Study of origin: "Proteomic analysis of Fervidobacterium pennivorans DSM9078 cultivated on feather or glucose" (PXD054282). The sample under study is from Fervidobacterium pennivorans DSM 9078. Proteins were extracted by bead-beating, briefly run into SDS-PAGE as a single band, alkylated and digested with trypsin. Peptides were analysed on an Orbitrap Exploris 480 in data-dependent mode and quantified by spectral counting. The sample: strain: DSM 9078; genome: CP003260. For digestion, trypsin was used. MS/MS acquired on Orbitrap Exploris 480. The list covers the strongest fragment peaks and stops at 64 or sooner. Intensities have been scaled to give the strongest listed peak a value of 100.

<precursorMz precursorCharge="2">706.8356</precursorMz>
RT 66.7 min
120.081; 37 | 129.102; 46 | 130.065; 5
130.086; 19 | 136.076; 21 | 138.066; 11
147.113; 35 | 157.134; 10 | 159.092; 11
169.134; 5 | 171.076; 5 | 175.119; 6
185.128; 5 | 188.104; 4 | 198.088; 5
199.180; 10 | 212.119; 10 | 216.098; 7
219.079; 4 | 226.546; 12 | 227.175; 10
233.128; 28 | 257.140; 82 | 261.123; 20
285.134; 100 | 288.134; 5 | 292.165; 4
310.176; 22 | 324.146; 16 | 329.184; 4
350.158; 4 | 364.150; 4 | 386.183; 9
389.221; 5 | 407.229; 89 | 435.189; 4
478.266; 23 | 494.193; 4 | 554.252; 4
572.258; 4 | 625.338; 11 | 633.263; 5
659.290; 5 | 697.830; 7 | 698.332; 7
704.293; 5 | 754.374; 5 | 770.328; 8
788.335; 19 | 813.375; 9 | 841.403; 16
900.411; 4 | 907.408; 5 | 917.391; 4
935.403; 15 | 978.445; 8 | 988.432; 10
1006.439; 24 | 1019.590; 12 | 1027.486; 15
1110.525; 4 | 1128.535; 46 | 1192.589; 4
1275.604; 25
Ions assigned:
147.11: y1
310.18: y2
407.23: y3
478.27: y4
625.34: y5
754.37: y6
841.40: y7
1027.49: y8
1128.54: y9
1275.60: y10
285.13: b2
386.18: b3
572.26: b4
659.29: b5
788.34: b6
935.40: b7
1006.44: b8
129.10: y1-H2O
130.09: y1-NH3
292.17: y2-H2O
389.22: y3-H2O
1110.53: y9-H2O
554.25: b4-H2O
770.33: b6-H2O
917.39: b7-H2O
988.43: b8-H2O
257.14: a2
907.41: a7
978.45: a8
697.83: precursor-H2O++
233.13: internal-PY-CO
261.12: internal-PY
288.13: internal-TW
364.15: internal-SEF
435.19: internal-SEFA
120.08: immonium F
136.08: immonium Y
159.09: immonium W
698.33: precursor-H2O++ isotope
Assignment: HFTWSEFAPYK, 0.99
Modified residues: none | Formula: C70H89N15O17 | Error: +0.4 ppm | Share of listed intensity explained: 82% | From protein: ABC-type sugar transport system, periplasmic component (Ferpe_1216, H9UCR1) | Protein's organism: Fervidobacterium pennivorans | Observed mass: 1411.657 Da | Order not fixed by the main ion series: none